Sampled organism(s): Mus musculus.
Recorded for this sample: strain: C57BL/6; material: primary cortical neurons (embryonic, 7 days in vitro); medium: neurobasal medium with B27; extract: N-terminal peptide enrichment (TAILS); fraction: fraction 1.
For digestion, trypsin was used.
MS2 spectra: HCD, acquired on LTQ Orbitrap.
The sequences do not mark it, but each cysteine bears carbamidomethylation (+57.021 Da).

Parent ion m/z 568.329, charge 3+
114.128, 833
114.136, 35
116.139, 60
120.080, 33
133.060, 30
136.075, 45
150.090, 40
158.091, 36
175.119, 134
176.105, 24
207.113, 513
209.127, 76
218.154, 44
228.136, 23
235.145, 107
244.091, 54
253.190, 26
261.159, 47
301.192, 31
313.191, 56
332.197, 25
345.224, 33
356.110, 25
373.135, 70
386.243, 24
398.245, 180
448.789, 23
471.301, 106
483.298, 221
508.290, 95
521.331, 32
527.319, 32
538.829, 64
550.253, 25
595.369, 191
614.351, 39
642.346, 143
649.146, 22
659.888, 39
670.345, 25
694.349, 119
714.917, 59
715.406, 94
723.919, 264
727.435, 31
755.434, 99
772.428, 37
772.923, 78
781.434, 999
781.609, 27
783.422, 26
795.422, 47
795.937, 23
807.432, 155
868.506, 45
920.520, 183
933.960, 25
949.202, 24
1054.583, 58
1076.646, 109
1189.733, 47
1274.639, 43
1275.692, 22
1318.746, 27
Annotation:
a1 114.128
immonium Y 136.075
y1-NH3 158.091
y1 175.119
int. DQ 244.091
y3 345.224
int. DQE 373.135
y4 508.290
int. QELK[Dimethyl] 527.319
y9++ 538.829
y10++ 595.369
y11++ 659.888
y6 694.349
y12-H2O++ 714.917
y12-NH3++ 715.406
y12++ 723.919
y13-H2O++ 772.428
y13-NH3++ 772.923
y13++ 781.434
y7 807.432
y8 920.520
y9 1076.646
y10 1189.733
Suggested sequence: [Dimethyl]-LDQELK[Dimethyl]LIGEYGLR 90%
Calculated monoisotopic mass: 1701.9665 Da
Share of listed intensity explained: 60%
Bonds covered: 11 of 13
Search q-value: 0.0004
From protein: Small ribosomal subunit protein uS4 (Rps9, Q6ZWN5)
Position in protein: 25-38
Species: Mus musculus
Stretches of unproven order: G9-E10, G12-L13